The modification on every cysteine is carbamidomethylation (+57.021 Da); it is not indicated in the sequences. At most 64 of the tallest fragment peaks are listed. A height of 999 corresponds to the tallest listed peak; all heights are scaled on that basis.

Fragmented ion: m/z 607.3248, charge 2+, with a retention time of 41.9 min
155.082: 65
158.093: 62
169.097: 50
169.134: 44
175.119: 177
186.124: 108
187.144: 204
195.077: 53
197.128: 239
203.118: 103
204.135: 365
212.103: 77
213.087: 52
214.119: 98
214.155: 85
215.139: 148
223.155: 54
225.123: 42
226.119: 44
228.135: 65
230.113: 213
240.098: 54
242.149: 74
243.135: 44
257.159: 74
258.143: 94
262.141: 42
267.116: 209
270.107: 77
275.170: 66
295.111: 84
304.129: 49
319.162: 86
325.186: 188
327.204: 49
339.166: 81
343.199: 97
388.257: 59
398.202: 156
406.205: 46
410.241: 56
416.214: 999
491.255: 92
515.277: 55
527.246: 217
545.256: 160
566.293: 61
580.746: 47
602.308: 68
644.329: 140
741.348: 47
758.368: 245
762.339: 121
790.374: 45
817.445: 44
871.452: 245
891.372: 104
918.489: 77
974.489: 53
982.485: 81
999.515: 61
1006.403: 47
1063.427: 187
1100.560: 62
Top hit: ITQLNVEPDGK
P(correct): 99%
Lower-ranked matches: none close
PTMs: none | Molecular formula: C52H88N14O19 | Precursor mass error: +0.0 ppm | Observed mass: 1212.635 Da | Residues whose order the peaks leave open: G10-K11
Assigned peaks:
m/z 204.135: y2
m/z 319.162: y3
m/z 416.214: y4
m/z 545.256: y5
m/z 644.329: y6
m/z 758.368: y7
m/z 871.452: y8
m/z 999.515: y9
m/z 1100.560: y10
m/z 215.139: b2
m/z 343.199: b3
m/z 186.124: y2-H2O
m/z 398.202: y4-H2O
m/z 527.246: y5-H2O
m/z 741.348: y7-NH3
m/z 982.485: y9-NH3
m/z 491.255: y9-H2O²⁺
m/z 197.128: b2-H2O
m/z 325.186: b3-H2O
m/z 187.144: a2
m/z 212.103: int. TQ-H2O
m/z 213.087: int. PD
m/z 214.119: int. NV
m/z 214.155: int. QL-CO
m/z 228.135: int. LN
m/z 230.113: int. TQ
m/z 242.149: int. QL
m/z 270.107: int. PDG
m/z 327.204: int. LNV

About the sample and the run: Descriptive proteome of circulating hemocytes from the Lake Baikal endemic amphipod Eulimnogammarus verrucosus, to catalogue hemocyte proteins including immune-related ones. Two protein extracts were prepared, one with and one without SDS to improve membrane protein recovery, each measured in three technical replicates. The sample: organism: Eulimnogammarus verrucosus; material: hemocytes. Proteins were cut into peptides with trypsin. Data acquired on Q Exactive.